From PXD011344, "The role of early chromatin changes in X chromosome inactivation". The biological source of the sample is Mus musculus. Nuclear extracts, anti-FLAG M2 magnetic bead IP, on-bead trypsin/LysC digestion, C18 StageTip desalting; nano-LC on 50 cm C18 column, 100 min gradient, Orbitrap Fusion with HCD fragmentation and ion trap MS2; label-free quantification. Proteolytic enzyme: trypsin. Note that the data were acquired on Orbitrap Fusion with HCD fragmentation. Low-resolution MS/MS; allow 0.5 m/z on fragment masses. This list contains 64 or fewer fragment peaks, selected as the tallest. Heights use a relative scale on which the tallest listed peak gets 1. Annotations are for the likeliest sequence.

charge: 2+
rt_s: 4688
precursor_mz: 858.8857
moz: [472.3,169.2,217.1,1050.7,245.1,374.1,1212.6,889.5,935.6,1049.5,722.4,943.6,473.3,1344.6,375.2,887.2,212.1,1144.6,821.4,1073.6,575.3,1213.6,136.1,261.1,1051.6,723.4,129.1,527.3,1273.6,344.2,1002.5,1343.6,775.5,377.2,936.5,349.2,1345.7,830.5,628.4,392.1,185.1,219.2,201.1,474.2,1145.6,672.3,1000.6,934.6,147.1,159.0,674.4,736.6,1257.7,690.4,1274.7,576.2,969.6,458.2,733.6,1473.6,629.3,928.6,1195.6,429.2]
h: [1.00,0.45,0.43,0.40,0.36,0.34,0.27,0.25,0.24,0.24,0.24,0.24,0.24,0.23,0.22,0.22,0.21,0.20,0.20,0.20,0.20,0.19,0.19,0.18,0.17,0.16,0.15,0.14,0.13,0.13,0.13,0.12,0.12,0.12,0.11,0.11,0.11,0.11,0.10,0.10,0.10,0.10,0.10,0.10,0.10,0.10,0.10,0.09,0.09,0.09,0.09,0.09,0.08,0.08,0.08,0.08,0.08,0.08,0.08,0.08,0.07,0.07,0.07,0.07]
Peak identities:
y1: 147.1
y3: 375.2
y4: 472.3
y5: 575.3
y6: 722.4
y7: 821.4
y8: 935.6
y9: 1049.5
y10: 1212.6
y11: 1343.6
y11²⁺: 672.3
b2: 245.1
b3: 374.1
y1-H2O: 129.1
y2-NH3: 261.1
y10-NH3: 1195.6
a2: 217.1
imm Y: 136.1
y4 isotope: 473.3
y5 isotope: 576.2
y8 isotope: 936.5
y10 isotope: 1213.6
ID: LMEMYNNVFCPPMK
Est. probability: 99%
Not ruled out: none
PTMs: none; Formula: C76H117N17O20S4; Monoisotopic mass: 1715.7544 Da; Precursor error: +1.4 ppm; Share of listed intensity explained: 48%; Cleavages seen: 11 of 13; Taxon: Mus musculus; Neutral mass: 1715.757 Da